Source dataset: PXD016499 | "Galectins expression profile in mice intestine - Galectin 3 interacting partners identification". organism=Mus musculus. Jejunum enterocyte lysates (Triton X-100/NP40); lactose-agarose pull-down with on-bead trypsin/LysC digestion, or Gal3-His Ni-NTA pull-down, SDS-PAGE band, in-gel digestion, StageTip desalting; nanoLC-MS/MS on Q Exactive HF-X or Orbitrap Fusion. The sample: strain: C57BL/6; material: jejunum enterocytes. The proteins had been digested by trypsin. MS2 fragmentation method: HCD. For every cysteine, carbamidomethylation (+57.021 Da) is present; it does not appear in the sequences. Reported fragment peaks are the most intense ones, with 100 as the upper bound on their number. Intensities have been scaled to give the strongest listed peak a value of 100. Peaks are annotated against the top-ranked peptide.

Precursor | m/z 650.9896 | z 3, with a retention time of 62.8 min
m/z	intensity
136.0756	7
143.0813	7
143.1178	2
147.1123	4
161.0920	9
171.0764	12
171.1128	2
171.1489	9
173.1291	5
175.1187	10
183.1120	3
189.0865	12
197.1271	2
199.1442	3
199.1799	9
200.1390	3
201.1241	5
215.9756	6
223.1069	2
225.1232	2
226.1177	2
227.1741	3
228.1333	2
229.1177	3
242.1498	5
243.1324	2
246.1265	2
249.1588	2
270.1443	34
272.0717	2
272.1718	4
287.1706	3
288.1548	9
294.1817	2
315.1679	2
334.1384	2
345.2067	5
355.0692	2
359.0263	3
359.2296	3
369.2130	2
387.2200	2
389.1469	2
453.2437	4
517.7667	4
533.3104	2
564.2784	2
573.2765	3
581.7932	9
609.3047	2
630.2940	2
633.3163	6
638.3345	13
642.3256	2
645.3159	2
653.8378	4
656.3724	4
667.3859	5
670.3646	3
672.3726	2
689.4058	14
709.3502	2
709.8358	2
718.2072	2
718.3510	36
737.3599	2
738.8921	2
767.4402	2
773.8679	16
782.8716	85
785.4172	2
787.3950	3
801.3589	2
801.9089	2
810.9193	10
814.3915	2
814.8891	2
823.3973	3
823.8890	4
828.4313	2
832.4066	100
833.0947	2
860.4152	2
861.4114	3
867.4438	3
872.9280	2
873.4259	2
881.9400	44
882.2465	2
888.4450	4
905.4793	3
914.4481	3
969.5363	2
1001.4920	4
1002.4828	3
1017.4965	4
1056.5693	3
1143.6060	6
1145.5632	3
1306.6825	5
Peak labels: a2 = 161.0920, b2-H2O = 171.0764, internal VV-CO = 171.1489, internal TV-CO = 173.1291, y1 = 175.1187, internal TV-H2O = 183.1120, b2 = 189.0865, internal VV = 199.1442, internal TV = 201.1241, internal VE = 229.1177, internal LQ = 242.1498, b3-H2O = 270.1443, b3 = 288.1548, y6(2+) = 345.2067, a4 = 359.2296, b4-H2O = 369.2130, b4 = 387.2200, internal VEC = 389.1469, y8(2+) = 453.2437, y9(2+) = 517.7667, y10-NH3(2+) = 573.2765, y10(2+) = 581.7932, y11(2+) = 638.3345, parent-NH3(3+) = 645.3159, y6-NH3 = 672.3726, y6 = 689.4058, y12-H2O(2+) = 709.3502, y12-NH3(2+) = 709.8358, y12(2+) = 718.3510, y13-H2O(2+) = 773.8679, y13(2+) = 782.8716, y14-H2O(2+) = 823.3973, y14-NH3(2+) = 823.8890, y14(2+) = 832.4066, y15-H2O(2+) = 872.9280, y15-NH3(2+) = 873.4259, y15(2+) = 881.9400, y8-NH3 = 888.4450, y8 = 905.4793, y9-NH3 = 1017.4965, y10-NH3 = 1145.5632
Candidates:
* STVVECLQETDASLSRR, probability 99%
Modified residues: only the fixed ones; Elemental formula: C78H135N25O31S; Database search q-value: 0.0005; Protein match: AP-1 complex subunit gamma-like 2 (Ap1g2, O88512); Position in protein: 349-365; Observed mass: 1949.947 Da